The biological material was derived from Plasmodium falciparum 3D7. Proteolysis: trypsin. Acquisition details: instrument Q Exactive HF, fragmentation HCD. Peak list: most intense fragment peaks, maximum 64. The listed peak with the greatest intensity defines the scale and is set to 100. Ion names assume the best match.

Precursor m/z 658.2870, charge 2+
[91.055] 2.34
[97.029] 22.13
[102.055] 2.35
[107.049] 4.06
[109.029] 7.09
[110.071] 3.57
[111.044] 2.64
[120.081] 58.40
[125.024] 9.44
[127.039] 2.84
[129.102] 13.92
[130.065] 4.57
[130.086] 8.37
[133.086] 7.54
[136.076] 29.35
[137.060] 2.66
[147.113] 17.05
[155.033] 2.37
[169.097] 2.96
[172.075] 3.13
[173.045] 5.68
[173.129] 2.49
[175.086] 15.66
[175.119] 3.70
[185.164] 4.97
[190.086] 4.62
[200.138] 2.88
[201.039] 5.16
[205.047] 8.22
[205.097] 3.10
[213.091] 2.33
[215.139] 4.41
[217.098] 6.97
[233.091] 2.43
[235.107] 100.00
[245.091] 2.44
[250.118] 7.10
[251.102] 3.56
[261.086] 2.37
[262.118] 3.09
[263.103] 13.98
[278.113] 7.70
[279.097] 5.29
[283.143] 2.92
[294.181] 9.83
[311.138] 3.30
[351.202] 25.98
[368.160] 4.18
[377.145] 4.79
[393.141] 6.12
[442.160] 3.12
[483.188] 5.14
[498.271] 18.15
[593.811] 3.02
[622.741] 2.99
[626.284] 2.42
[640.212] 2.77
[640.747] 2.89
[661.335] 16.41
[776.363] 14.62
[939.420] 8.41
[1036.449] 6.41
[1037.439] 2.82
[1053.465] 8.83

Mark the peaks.
120.081 [imm(F)] | 129.102 [y1-18] | 130.086 [y1-17] | 136.076 [imm(Y)] | 147.113 [y1] | 205.097 [internal-FG] | 235.107 [a2] | 245.091 [b2-18] | 250.118 [internal-NY-28] | 251.102 [internal-YD-28] | 262.118 [internal-FN] | 263.103 [b2] | 278.113 [internal-NY] | 279.097 [internal-YD] | 283.143 [internal-YF-28] | 294.181 [y2] | 311.138 [internal-YF] | 351.202 [y3] | 368.160 [internal-YFG] | 377.145 [b3] | 393.141 [internal-NYD] | 442.160 [internal-YDY] | 483.188 [internal-DYFG] | 498.271 [y4] | 661.335 [y5] | 776.363 [y6] | 939.420 [y7] | 1036.449 [y8-17] | 1053.465 [y8]

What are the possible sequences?
1. DFNYDYFGFK (near certain)

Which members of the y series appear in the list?
y1, y2, y3, y4, y5, y6, y7 and y8.

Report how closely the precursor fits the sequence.
Using the theoretical m/z of 658.2851, one obtains an error of +2.8 ppm.

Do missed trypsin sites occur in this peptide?
There are none.